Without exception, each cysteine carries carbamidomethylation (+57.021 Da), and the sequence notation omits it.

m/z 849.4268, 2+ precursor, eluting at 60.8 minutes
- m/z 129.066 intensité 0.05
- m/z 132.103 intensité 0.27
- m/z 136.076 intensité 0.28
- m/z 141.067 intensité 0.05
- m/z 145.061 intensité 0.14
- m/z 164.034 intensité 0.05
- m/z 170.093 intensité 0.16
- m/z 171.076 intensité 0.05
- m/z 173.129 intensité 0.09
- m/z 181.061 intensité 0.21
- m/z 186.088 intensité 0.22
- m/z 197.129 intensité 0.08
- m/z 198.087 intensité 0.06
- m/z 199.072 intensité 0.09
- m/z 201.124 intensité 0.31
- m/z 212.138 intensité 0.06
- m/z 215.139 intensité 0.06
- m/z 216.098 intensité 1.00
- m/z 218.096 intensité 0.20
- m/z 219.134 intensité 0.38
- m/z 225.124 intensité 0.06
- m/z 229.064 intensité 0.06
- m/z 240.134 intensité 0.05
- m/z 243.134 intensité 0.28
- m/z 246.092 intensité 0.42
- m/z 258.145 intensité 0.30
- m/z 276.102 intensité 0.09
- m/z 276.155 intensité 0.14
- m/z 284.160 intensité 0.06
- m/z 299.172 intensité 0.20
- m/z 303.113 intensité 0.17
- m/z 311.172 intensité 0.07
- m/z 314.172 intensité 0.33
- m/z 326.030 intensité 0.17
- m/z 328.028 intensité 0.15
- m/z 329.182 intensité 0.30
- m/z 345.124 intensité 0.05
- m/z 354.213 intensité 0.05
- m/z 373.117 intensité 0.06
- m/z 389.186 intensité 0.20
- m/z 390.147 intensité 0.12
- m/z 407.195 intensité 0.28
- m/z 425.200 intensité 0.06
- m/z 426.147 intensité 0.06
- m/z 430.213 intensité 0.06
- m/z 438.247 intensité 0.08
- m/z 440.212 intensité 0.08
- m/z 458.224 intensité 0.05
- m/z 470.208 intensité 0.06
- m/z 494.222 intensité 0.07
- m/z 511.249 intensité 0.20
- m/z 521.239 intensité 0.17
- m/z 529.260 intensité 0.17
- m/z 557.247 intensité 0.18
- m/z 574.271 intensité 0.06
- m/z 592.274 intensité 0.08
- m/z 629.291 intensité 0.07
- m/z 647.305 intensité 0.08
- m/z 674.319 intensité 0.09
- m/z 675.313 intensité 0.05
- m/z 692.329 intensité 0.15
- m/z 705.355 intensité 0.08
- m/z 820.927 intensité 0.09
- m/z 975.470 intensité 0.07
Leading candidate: SQLEAYSTLLANMGSL
Chance of being right: 0.99
Runners-up: n/a
Modified residues: none | Chemical formula: C73H120N18O26S | Mass error: +2.9 ppm | Matched intensity: 77% | Cleavages seen: 12 of 15
Ions assigned: y1 132.103; Y immonium 136.076; internal-GS 145.061; internal-AN 186.088; internal-TL-H2O 197.129; b2-H2O 198.087; b2-NH3 199.072; y2-H2O 201.124; internal-TL 215.139; b2 216.098; internal-NM-CO 218.096; y2 219.134; internal-LE-H2O 225.124; internal-LE 243.134; internal-NM 246.092; y3-H2O 258.145; internal-MGS 276.102; y3 276.155; internal-LAN 299.172; internal-NMG 303.113; b3-H2O 311.172; internal-LEA 314.172; b3 329.182; y4-H2O 389.186; internal-NMGS 390.147; y4 407.195; internal-LANM 430.213; b4-H2O 440.212; b4 458.224; b5-H2O 511.249; y5 521.239; b5 529.260; y6-H2O 574.271; y6 592.274; b6-H2O 674.319; b6 692.329; y7 705.355; b9-H2O 975.470

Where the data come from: Organism of origin: Homo sapiens. Dissociation method: HCD.